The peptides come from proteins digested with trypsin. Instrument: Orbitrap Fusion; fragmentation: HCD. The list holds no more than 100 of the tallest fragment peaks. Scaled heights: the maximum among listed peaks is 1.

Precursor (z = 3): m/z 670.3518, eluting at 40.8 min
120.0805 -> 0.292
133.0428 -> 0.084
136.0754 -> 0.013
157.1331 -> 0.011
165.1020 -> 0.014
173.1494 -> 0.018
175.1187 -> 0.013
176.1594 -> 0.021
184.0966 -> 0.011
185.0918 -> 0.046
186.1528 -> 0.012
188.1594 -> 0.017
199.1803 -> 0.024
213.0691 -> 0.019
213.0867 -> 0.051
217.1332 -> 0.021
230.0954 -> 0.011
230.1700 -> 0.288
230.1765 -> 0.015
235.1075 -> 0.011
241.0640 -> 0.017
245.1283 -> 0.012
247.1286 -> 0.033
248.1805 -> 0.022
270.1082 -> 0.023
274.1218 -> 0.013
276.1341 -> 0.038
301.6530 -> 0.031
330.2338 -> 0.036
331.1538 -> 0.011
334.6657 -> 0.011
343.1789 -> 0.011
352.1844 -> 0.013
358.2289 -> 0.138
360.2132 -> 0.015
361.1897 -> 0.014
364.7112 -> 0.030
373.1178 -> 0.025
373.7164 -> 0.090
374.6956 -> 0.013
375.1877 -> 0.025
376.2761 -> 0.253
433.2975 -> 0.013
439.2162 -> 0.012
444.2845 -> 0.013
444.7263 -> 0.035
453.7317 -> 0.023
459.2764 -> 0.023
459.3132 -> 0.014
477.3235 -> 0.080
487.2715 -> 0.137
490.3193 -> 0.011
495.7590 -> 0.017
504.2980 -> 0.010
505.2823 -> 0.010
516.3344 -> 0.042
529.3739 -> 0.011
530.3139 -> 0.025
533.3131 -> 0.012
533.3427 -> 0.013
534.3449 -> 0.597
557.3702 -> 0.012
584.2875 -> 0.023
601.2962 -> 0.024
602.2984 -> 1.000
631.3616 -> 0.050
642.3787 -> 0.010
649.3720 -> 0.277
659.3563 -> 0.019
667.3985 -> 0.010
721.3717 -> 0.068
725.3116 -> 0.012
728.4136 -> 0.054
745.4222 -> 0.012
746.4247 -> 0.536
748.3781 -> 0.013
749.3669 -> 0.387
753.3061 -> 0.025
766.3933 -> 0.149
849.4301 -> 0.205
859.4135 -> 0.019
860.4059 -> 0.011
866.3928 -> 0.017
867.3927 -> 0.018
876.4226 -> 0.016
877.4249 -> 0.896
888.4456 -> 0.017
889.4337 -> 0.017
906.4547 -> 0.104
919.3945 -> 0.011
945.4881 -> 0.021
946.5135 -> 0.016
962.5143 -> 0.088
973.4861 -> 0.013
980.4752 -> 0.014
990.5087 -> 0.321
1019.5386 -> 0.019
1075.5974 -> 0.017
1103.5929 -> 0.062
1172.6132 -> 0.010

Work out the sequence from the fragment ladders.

Precursor m/z 670.3518, charge 3+, neutral mass 2008.034 Da.

y ladder (C-terminus first), start = water + proton (19.018):
y1 376.2761: +357.2583 = K(+229.16)
y2 477.3235: +101.0474 = T
y3 534.3449: +57.0214 = G
y4 649.3720: +115.0271 = D
y5 746.4247: +97.0527 = P
y6 906.4547: +160.0300 = C(+57.02)
y7 1019.5386: +113.0839 = L/I
From: last y ion; to: whole peptide (MH+); difference: 989.50 = a gap of unknown composition

From a start of one proton (1.007), the b ions read from the N-terminal end:
b1 358.2289: +357.2216 = Q with the terminal +229.16
b2 487.2715: +129.0426 = E
b3 602.2984: +115.0269 = D
b4 749.3669: +147.0685 = F
b5 877.4249: +128.0580 = Q
b6 990.5087: +113.0838 = L/I
b7 1103.5929: +113.0842 = L/I

For the matched peptide, [TMT6plex]-QEDFQLLC[Carbamidomethyl]PDGTK[TMT6plex], the calculated mass is 2008.034 Da. The steps do not tell L from I, so the letters chosen there are not shown by the ladders.

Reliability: 99%
Annotation: 376.2761 y1 +K[TMT6plex], 477.3235 y2 +T, 534.3449 y3 +G, 649.3720 y4 +D, 746.4247 y5 +P, 373.7164 y5^2, 906.4547 y6 +C[Carbamidomethyl], 453.7317 y6^2, 1019.5386 y7 +L, 358.2289 b1 +[TMT6plex]-Q, 487.2715 b2 +E, 602.2984 b3 +D, 749.3669 b4 +F, 877.4249 b5 +Q, 990.5087 b6 +L, 1103.5929 b7 +L, 459.3132 y2-H2O, 516.3344 y3-H2O, 631.3616 y4-H2O, 728.4136 y5-H2O, 364.7112 y5-H2O^2, 888.4456 y6-H2O, 889.4337 y6-NH3, 444.7263 y6-H2O^2, 584.2875 b3-H2O, 859.4135 b5-H2O, 860.4059 b5-NH3, 973.4861 b6-NH3, 330.2338 a1, 459.2764 a2, 721.3717 a4, 849.4301 a5, 962.5143 a6, 1075.5974 a7, 185.0918 internal PD-CO, 213.0867 internal PD, 270.1082 internal PDG, 274.1218 internal LC[Carbamidomethyl], 276.1341 internal FQ, 373.1178 internal C[Carbamidomethyl]PD, 120.0805 Imm-F, 133.0428 Imm-C(cam), 230.1700 intact tag